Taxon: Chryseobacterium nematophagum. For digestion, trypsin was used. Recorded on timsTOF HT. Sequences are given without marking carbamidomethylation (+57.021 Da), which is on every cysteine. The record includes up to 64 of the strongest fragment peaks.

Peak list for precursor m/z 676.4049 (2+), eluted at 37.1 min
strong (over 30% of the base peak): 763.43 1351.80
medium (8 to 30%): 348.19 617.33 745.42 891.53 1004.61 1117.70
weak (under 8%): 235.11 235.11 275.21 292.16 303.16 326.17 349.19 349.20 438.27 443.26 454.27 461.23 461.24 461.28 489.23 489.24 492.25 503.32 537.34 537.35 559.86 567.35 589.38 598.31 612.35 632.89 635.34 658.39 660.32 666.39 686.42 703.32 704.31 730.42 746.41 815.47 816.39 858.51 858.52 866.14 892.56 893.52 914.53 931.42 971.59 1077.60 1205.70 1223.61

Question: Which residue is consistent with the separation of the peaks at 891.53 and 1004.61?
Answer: It works out to 113.08, which fits leucine or isoleucine (L/I) (residue mass 113.08).

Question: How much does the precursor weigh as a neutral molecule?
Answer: 1350.795 Da, i.e. (m/z − 1.00728) × 2.

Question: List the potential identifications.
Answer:
#1 SFLLKPEVYKK [99%]

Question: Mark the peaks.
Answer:
1351.80 → parent
763.43 → y6
891.53 → y7
1117.70 → y9
1004.61 → y8
348.19 → b3
745.42 → y6-H2O
617.33 → int. PEVYK
461.28 → b4
454.27 → int. KPEV
1205.70 → b10
438.27 → y3
1077.60 → b9
235.11 → b2
326.17 → int. PEV
914.53 → b8
537.34 → y4
815.47 → b7
666.39 → y5
632.89 → y10^2
589.38 → b5
275.21 → y2
443.26 → b4-H2O
746.41 → y6-NH3
686.42 → b6

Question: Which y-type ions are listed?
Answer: y2, y3, y4, y5, y6, y7, y8, y9 and y10.